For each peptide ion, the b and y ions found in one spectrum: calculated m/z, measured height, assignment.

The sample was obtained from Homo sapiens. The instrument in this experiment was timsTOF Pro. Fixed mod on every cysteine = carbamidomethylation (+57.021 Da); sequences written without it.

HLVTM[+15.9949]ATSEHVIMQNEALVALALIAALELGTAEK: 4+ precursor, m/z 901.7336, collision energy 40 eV
347.193 / 6435 <y3>
448.240 / 4196 <y4>
505.262 / 3845 <y5>
618.346 / 7411 <y6>
733.860 / 6991 <b13^2>
747.388 / 2378 <y7>
797.889 / 9999 <b14^2>
860.472 / 4336 <y8>
919.432 / 3776 <b16^2>
931.509 / 3916 <y9>
954.951 / 6435 <b17^2>
1002.547 / 8529 <y10>
1005.578 / 3496 <y20^2>
1011.493 / 7621 <b18^2>
1096.546 / 9999 <b20^2>
1115.631 / 4965 <y11>
1188.606 / 4406 <b22^2>
1228.715 / 3706 <y12>
1245.148 / 5102 <b23^2>

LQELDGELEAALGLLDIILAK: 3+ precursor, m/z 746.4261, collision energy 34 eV
242.150 / 2051 <b2>
331.234 / 4016 <y3>
371.193 / 5213 <b3>
444.318 / 7349 <y4>
484.277 / 4699 <b4>
534.855 / 9316 <y10^2>
599.304 / 5469 <b5>
672.429 / 7439 <y6>
785.368 / 3847 <b7>
785.513 / 6155 <y7>
898.452 / 9999 <b8>
898.597 / 6749 <y8>
934.043 / 6069 <y18^2>
955.619 / 7949 <y9>
1027.494 / 3505 <b9>
1068.703 / 5127 <y10>
1098.531 / 5897 <b10>
1139.740 / 8205 <y11>
1169.568 / 2308 <b11>
1210.777 / 5897 <y12>

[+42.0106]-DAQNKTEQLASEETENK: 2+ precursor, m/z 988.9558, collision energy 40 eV
261.156 / 4436 <y2>
491.246 / 9999 <y4>
907.400 / 6611 <y8>
957.427 / 8305 <b8>
1020.484 / 6450 <y9>
1277.586 / 6694 <y11>

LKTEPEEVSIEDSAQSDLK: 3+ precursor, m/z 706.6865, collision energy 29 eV
260.197 / 5576 <y2>
414.211 / 9999 <b7^2>
462.256 / 5937 <y4>
472.277 / 5937 <b4>
496.730 / 6000 <y9^2>
507.261 / 6908 <b9^2>
553.272 / 7153 <y10^2>
563.803 / 3393 <b10^2>
590.314 / 7514 <y5>
596.788 / 5756 <y11^2>
628.324 / 3332 <b11^2>
661.352 / 4121 <y6>
685.838 / 5634 <b12^2>
698.372 / 5756 <b6>
729.354 / 3999 <b13^2>
748.384 / 4182 <y7>
823.891 / 4606 <y15^2>
827.415 / 4243 <b7>
863.411 / 7211 <y8>
872.418 / 5273 <b16^2>
888.413 / 7031 <y16^2>
926.483 / 6547 <b8>
992.453 / 3999 <y9>
1013.515 / 2788 <b9>
1105.537 / 1758 <y10>
1126.599 / 5820 <b10>
1192.569 / 6850 <y11>

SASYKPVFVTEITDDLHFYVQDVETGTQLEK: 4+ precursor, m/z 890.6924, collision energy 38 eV
246.108 / 2407 <b3>
276.155 / 3152 <y2>
389.239 / 1966 <y3>
440.732 / 3322 <b8^2>
490.266 / 6069 <b9^2>
502.767 / 2373 <y9^2>
517.298 / 1999 <y4>
537.267 / 2780 <b5>
540.790 / 2881 <b10^2>
605.311 / 4204 <b11^2>
618.346 / 9999 <y5>
624.309 / 8168 <y11^2>
634.320 / 2610 <b6>
661.853 / 3322 <b12^2>
673.844 / 3388 <y12^2>
675.367 / 4880 <y6>
712.377 / 3322 <b13^2>
733.388 / 3457 <b7>
776.415 / 8608 <y7>
880.456 / 3117 <b8>
905.457 / 4677 <y8>
979.525 / 2169 <b9>
1004.526 / 1831 <y9>
1026.010 / 2507 <b18^2>
1069.008 / 4711 <y18^2>
1080.572 / 1763 <b10>
1107.541 / 3593 <b19^2>
1119.532 / 4848 <y19^2>
1119.553 / 3491 <y10>
1157.076 / 3117 <b20^2>
1176.074 / 339 <y20^2>
1209.615 / 1051 <b11>
1221.105 / 2304 <b21^2>
1240.595 / 3322 <y21^2>
1247.611 / 678 <y11>
1278.618 / 2203 <b22^2>
1291.119 / 1932 <y22^2>
1346.680 / 1932 <y12>

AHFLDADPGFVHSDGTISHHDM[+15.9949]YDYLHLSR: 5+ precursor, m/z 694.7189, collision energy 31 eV
209.103 / 3852 <b2>
262.151 / 3484 <y2>
356.172 / 5268 <b3>
375.235 / 9999 <y3>
394.724 / 2578 <y6^2>
452.238 / 3654 <y7^2>
469.256 / 2607 <b4>
512.294 / 1756 <y4>
533.769 / 2549 <y8^2>
536.248 / 3852 <b10^2>
584.283 / 2209 <b5>
607.287 / 1643 <y9^2>
625.378 / 1813 <y5>
654.312 / 2040 <b12^2>
655.320 / 3088 <b6>
664.801 / 3257 <y10^2>
733.330 / 3315 <y11^2>
755.341 / 2578 <b14^2>
770.347 / 2209 <b7>
788.441 / 3059 <y6>
801.860 / 1982 <y12^2>
834.376 / 5781 <b16^2>
903.468 / 340 <y7>
924.421 / 1926 <b9>
952.441 / 1218 <y15^2>
1066.532 / 1445 <y8>
1071.489 / 1643 <b10>
1071.493 / 1416 <b20^2>
1328.594 / 1954 <y10>

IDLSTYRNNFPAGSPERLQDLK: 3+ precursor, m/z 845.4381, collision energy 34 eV
229.118 / 6201 <b2>
342.202 / 6513 <b3>
429.234 / 6201 <b4>
499.785 / 6201 <y8^2>
607.330 / 7597 <y11^2>
655.857 / 9999 <y12^2>
729.391 / 8915 <y13^2>
921.484 / 7363 <y16^2>
1053.540 / 8139 <y18^2>
1097.056 / 6664 <y19^2>
1211.111 / 6201 <y21^2>

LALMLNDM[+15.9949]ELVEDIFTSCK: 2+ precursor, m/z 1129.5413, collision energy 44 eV
298.213 / 4611 <b3>
394.175 / 3689 <y3>
429.253 / 4370 <b4>
495.223 / 3979 <y4>
542.337 / 1456 <b5>
642.292 / 5048 <y5>
656.380 / 1456 <b6>
755.376 / 3252 <y6>
771.407 / 2622 <b7>
870.403 / 4370 <y7>
918.442 / 3059 <b8>
999.445 / 9999 <y8>
1047.485 / 2281 <b9>
1098.514 / 4174 <y9>
1160.569 / 2087 <b10>
1259.637 / 1795 <b11>
1487.676 / 971 <y12>

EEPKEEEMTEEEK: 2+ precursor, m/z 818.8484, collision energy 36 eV
259.092 / 9999 <b2>
356.145 / 4338 <b3>
635.288 / 6249 <y5>
766.329 / 4780 <y6>
895.371 / 6835 <y7>
1024.414 / 4411 <y8>
1103.456 / 7499 <b9>
1281.552 / 2500 <y10>
1378.604 / 6030 <y11>

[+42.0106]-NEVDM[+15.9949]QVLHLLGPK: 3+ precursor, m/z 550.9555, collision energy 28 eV
244.166 / 9999 <y2>
332.711 / 7485 <y6^2>
527.355 / 5556 <y5>
562.756 / 6142 <b9^2>
664.414 / 3801 <y6>
704.350 / 6547 <b12^2>
752.877 / 6142 <b13^2>
874.361 / 5497 <b7>
987.445 / 6782 <b8>

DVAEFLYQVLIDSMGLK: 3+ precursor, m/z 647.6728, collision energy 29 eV
286.140 / 5927 <b3>
317.218 / 5052 <y3>
415.182 / 2320 <b4>
448.259 / 3401 <y4>
535.291 / 8610 <y5>
552.310 / 5052 <y10^2>
562.251 / 3040 <b5>
633.842 / 4793 <y11^2>
650.318 / 3712 <y6>
675.335 / 3401 <b6>
763.402 / 9999 <y7>
838.398 / 4898 <b7>
863.958 / 3505 <y15^2>
876.486 / 4587 <y8>
966.457 / 2629 <b8>
975.554 / 5101 <y9>
1065.525 / 4174 <b9>
1103.613 / 2474 <y10>